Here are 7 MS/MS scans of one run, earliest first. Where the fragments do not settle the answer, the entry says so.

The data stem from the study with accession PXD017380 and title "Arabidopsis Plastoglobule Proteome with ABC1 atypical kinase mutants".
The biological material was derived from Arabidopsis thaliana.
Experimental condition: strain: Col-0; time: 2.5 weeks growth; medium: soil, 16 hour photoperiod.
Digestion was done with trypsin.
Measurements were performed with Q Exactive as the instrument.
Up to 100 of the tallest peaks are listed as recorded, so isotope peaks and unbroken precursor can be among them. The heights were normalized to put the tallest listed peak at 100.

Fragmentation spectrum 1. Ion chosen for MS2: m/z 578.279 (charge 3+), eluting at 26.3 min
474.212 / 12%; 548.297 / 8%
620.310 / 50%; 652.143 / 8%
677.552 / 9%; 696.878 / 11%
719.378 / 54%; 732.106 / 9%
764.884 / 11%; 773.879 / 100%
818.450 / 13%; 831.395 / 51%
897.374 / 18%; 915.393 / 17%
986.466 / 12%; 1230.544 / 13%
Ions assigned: 620.310 (y5), 719.378 (y6 +V), 818.450 (y7 +V), 773.879 (y14(2+)), 831.395 (y15(2+) +D), 915.393 (b9), 764.884 (y14-18(2+)), 897.374 (b9-18)
Sequence: ADGSERDPSVVC[+71.0371]EAVK, probability 90%

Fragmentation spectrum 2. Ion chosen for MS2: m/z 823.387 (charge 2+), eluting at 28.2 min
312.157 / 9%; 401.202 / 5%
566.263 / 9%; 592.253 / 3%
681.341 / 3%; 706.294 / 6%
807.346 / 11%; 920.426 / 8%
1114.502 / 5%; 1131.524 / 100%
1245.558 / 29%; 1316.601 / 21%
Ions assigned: 592.253 (y4), 706.294 (y5 +N), 807.346 (y6 +T), 920.426 (y7 +L), 1131.524 (y9 +PN), 566.263 (y9(2+)), 1245.558 (y10 +N), 1316.601 (y11 +A), 401.202 (b4), 1114.502 (y9-17), 312.157 (b3-18)
Sequence: DTIANPNLTNC[+71.0371]ENR, probability 90%

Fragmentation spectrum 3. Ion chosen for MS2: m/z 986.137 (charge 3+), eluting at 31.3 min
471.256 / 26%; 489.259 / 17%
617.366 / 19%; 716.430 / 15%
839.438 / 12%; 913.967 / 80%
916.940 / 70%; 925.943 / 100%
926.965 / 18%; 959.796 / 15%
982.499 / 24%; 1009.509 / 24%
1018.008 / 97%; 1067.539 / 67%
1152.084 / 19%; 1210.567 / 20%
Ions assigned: 489.259 (y4), 617.366 (y5 +K), 716.430 (y6 +V), 982.499 (y8 +E[Cation:Al]L), 925.943 (y17(2+)), 1018.008 (y19(2+) +AL), 1067.539 (y20(2+) +V), 471.256 (y4-18), 916.940 (y17-18(2+)), 1009.509 (y19-17(2+))
Sequence: GGSTGYDNAVALPAGGRGDEEELVKENVK and an aluminium ion in place of three protons (+23.958 Da), position not fixed by the fragments, probability 40% / other, probability 60%

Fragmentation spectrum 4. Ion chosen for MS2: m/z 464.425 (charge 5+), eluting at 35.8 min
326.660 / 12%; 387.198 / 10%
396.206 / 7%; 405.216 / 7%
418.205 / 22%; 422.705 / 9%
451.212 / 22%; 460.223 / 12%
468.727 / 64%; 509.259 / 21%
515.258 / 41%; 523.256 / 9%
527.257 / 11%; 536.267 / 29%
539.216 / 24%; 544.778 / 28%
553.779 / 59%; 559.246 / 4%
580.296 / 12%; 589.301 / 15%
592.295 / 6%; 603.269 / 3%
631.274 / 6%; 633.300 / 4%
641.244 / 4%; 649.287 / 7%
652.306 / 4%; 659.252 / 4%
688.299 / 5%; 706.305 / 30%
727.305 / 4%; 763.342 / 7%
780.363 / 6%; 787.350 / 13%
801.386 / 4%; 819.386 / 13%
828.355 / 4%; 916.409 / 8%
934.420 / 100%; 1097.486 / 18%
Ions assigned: 539.216 (y5), 652.306 (y6 +L), 326.660 (y6(2+)), 780.363 (y7 +Q), 405.216 (b3 +FKE), 649.287 (b5 +ED), 706.305 (b6 +G), 819.386 (b7 +I), 934.420 (b8 +D), 1097.486 (b9 +Y), 763.342 (y7-17), 387.198 (b3-18), 631.274 (b5-18), 688.299 (b6-18), 801.386 (b7-18), 916.409 (b8-18)
Sequence: FKEEDGIDYAAVTVQLPGGER with an aluminium ion in place of three protons (+23.958 Da) (unlocalised), probability 40% / other, probability 60%

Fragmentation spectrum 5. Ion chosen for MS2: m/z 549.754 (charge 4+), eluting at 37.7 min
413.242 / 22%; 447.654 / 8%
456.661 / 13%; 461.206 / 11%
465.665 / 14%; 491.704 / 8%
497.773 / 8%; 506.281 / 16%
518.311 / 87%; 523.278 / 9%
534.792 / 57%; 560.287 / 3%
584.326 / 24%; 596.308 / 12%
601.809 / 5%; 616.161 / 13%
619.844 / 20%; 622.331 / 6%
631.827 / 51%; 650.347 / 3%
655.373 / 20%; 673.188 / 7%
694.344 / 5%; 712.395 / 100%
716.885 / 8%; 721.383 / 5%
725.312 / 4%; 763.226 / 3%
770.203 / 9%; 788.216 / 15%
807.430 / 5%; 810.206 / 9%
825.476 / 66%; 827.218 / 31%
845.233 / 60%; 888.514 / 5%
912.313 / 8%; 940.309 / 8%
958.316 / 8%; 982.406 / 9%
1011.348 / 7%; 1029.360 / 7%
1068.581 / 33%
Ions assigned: 518.311 (y4), 655.373 (y5 +H), 712.395 (y6 +G), 825.476 (y7 +L), 413.242 (y7(2+)), 506.281 (y8(2+) +W), 1068.581 (y9 +G), 534.792 (y9(2+)), 584.326 (y10(2+) +V), 619.844 (y11(2+) +A), 616.161 (b6), 673.188 (b7 +G), 788.216 (b8 +D), 845.233 (b9 +G), 958.316 (b10 +I), 1029.360 (b11 +A), 497.773 (y8-17(2+)), 770.203 (b8-18), 827.218 (b9-18), 940.309 (b10-18), 1011.348 (b11-18)
Sequence: AGSM[Oxidation]DNGDGIAVGWLGHPVFR with an aluminium ion in place of three protons (+23.958 Da) (unlocalised), probability 90%
Source protein: Photosystem II CP47 reaction center protein (psbB, P56777); Taxon: Arabidopsis thaliana

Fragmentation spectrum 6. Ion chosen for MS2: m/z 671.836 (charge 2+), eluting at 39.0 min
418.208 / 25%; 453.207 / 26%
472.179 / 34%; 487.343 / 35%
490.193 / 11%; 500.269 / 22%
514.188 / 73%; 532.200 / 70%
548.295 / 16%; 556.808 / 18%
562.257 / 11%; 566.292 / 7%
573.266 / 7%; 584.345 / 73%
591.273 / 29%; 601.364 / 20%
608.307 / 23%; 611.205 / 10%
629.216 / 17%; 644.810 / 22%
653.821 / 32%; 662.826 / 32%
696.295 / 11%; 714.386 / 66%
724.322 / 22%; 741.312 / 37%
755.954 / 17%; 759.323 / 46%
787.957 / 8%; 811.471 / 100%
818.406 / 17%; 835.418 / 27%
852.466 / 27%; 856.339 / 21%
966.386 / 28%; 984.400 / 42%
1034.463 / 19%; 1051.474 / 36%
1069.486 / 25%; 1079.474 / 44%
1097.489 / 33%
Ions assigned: -
Sequence: unknown

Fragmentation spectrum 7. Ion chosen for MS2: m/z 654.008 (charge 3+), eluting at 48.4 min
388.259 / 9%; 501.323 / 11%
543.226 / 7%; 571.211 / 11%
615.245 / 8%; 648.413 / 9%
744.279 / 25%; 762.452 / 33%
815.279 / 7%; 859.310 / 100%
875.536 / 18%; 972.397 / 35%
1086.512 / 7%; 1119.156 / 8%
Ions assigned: 388.259 (y4), 648.413 (y6 +FL), 762.452 (y7 +N), 875.536 (y8 +I), 615.245 (b5), 744.279 (b6 +E), 859.310 (b7 +D), 972.397 (b8 +L)
Sequence: VNFTEEDLLINFLAAVK plus an aluminium ion in place of three protons (+23.958 Da), site not determined, probability 90%